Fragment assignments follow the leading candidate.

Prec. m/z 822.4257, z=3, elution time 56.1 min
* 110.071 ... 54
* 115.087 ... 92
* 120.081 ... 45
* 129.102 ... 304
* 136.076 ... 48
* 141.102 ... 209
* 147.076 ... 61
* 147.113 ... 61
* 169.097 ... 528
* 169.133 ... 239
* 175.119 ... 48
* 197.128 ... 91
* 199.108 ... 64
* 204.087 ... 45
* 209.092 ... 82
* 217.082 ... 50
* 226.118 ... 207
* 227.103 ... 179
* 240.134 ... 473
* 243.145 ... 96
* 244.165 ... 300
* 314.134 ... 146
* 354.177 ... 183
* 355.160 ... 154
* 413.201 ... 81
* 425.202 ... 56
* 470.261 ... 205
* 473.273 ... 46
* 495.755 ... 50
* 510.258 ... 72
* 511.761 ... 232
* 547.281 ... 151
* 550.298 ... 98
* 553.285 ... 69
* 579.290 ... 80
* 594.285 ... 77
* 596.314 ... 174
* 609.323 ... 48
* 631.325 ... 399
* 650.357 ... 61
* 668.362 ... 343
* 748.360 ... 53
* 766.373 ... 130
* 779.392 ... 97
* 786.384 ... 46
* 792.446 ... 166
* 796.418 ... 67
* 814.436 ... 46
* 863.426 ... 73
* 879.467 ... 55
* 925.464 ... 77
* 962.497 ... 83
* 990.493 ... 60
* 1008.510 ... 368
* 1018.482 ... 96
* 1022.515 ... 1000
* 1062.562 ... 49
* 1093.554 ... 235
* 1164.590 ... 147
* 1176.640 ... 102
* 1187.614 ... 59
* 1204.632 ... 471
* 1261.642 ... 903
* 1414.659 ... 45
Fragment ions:
  147.113 y1
  244.165 y2
  470.261 y4
  668.362 y6
  796.418 y7
  925.464 y8
  1022.515 y9
  511.761 y9++
  1093.554 y10
  547.281 y10++
  1164.590 y11
  1261.642 y12
  631.325 y12++
  243.145 b2
  596.314 b5
  879.467 b8
  1008.510 b9
  553.285 b10++
  1204.632 b11
  129.102 y1-H2O
  650.357 y6-H2O
  779.392 y7-NH3
  226.118 b2-NH3
  579.290 b5-NH3
  990.493 b9-H2O
  495.755 b9-H2O++
  1187.614 b11-NH3
  1176.640 a11
  141.102 int PA-CO
  169.097 int PA
  169.133 int PV-CO
  197.128 int PV
  199.108 int PT
  209.092 int EP-H2O
  217.082 int SE
  227.103 int EP
  240.134 int PAA
  314.134 int SEP
  354.177 int PQQ
  355.160 int PEQ
  413.201 int PVSE
  425.202 int PTPE
  510.258 int PVSEP
  550.298 int PQQPV
  594.285 int PAAPEQ
  609.323 int PVSEPV
Proposed peptides:
- NKPQQPVSEPVPAAPEQPTPEPK [almost certain]
Mods: none | Precursor error: -1.8 ppm | Matched intensity: 88% | Cleavages seen: 15 of 22 | From protein: Rabphilin-3A (RPH3A, A6QR65) | Position in protein: 176-198 | Protein's organism: Bos taurus

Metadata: The origin of the sample is Bos taurus. Rod outer segments in LiP buffer, calmodulin titration, 5 min proteinase K or water, boiled, deoxycholate, TCEP/iodoacetamide, trypsin/Lys-C, C18 cleanup; Easy-nLC 1200 C18 120 min gradient, Orbitrap Exploris 480, 41-window DIA; pooled DDA for library. Experimental condition: material: rod outer segment membranes. Proteolysis was carried out with trypsin. Precursors were fragmented using HCD; instrument: Orbitrap Exploris 480.